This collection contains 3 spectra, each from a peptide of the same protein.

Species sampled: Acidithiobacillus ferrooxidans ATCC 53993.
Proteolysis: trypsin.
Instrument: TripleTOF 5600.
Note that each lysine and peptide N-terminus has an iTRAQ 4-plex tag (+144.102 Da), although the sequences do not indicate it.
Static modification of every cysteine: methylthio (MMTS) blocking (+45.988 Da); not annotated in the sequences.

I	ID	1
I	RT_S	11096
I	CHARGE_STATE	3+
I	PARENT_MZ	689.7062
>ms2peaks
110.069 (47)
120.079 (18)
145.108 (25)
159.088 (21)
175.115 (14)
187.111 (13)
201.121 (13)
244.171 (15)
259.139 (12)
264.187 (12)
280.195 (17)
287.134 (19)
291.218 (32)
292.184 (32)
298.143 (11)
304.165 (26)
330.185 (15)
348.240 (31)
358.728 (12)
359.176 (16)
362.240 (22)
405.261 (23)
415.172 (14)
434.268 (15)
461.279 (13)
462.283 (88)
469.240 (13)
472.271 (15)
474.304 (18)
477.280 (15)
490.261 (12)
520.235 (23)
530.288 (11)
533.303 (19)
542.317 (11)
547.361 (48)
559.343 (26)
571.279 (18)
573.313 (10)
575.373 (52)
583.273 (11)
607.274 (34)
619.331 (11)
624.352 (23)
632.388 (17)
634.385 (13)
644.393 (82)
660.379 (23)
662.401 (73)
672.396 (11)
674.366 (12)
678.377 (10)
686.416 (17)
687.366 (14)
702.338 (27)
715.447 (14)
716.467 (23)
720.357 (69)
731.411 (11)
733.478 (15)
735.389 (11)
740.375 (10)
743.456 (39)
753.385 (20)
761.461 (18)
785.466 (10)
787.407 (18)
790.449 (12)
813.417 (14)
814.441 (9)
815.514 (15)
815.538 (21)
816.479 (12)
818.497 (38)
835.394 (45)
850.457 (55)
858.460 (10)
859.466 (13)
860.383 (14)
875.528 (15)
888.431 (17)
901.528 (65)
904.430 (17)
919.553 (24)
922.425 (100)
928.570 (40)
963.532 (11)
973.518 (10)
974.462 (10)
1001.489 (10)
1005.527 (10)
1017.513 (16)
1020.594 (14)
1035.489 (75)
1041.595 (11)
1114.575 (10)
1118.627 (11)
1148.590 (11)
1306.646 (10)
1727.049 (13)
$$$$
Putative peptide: FLGLSVGTIISDLSSEER, very high
Peak assignments:
922.425,y8
462.283,b3
644.393,b5-H2O
1035.489,y9
662.401,b5
720.357,y6
901.528,b8-H2O
575.373,b4
835.394,y7
743.456,b6-H2O
818.497,b7
607.274,y5
292.184,b1
702.338,y6-H2O
304.165,y2
919.553,b8
520.235,y4
405.261,b2
287.134,y2-NH3
120.079,F immonium
761.461,b6
733.478,a6
187.111,SV internal
264.187,a1
1148.590,y10
1306.646,y12

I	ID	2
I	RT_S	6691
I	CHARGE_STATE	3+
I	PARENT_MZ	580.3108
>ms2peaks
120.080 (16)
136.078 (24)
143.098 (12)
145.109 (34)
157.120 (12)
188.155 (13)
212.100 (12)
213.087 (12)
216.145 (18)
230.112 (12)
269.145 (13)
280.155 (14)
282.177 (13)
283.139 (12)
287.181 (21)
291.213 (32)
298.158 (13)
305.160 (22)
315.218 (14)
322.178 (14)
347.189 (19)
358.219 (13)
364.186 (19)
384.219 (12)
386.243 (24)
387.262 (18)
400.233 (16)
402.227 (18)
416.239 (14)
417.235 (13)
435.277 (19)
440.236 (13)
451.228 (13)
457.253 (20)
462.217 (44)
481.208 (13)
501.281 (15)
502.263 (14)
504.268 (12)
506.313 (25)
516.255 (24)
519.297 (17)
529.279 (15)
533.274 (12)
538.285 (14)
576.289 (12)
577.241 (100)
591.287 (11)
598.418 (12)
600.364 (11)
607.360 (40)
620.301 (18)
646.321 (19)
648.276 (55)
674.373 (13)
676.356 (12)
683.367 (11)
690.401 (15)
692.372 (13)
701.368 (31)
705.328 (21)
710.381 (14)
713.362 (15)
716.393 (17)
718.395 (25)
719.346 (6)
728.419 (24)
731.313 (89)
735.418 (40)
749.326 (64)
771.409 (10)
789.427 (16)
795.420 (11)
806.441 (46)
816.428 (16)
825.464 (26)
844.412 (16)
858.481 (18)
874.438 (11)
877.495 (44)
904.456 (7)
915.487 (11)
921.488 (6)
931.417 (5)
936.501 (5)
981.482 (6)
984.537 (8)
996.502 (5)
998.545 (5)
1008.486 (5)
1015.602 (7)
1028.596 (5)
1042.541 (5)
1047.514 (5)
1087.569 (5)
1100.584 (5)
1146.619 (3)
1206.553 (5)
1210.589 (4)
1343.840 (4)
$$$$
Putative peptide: AMDDATLAAQTAIFR, very high
Peak assignments:
577.241,b4
731.313,b6-H2O
749.326,b6
648.276,b5
806.441,y7
877.495,y8
462.217,b3
735.418,y6
607.360,y5
145.109,intact tag
506.313,y4
718.395,y6-NH3
305.160,y2-NH3
347.189,b2
435.277,y3
216.145,b1
789.427,y7-NH3
844.412,b7-H2O
120.080,F immonium
188.155,a1

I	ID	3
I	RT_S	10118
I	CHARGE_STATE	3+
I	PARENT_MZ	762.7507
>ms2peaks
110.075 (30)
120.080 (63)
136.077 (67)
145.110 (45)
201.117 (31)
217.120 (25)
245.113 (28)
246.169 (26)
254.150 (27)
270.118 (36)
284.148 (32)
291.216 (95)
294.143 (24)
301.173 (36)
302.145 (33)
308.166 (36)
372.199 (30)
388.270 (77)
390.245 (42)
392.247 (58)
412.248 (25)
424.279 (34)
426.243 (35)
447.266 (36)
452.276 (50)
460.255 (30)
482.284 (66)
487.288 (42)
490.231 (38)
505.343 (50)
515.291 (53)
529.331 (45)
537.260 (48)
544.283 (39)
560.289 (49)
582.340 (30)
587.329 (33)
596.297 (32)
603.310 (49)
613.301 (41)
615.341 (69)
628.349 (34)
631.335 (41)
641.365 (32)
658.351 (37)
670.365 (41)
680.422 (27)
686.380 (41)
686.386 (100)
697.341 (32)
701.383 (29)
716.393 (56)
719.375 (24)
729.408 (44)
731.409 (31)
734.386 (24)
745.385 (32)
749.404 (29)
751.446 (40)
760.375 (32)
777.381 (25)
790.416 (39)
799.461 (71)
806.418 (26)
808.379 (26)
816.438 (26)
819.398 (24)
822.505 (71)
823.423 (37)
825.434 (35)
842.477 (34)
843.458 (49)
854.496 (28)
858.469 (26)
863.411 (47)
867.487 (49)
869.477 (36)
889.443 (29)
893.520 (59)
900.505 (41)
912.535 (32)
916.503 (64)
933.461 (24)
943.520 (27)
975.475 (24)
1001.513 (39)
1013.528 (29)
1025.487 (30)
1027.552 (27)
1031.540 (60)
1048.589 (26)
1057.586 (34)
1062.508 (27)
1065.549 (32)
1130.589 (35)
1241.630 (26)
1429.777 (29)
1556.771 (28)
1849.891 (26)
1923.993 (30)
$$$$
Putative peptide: GLHYAIIDEVDSILIDEAR, very high
Peak assignments:
799.461,b6
615.341,b4
136.077,Y immonium
916.503,y8
1031.540,y9
716.393,y6
452.276,b3
603.310,y5
145.110,intact tag
686.380,b5
490.231,y4
308.166,b4^2
1130.589,y10
628.349,b10^2
424.279,a3
912.535,b7
1013.528,y9-H2O
1027.552,b8
1241.630,y11-H2O

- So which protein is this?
  Protein translocase subunit SecA (secA, B5ELD9).

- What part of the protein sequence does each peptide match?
  AMDDATLAAQTAIFR (37-51), FLGLSVGTIISDLSSEER (149-166), GLHYAIIDEVDSILIDEAR (202-220).

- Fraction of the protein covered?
  6% of the sequence (52 out of 914 residues).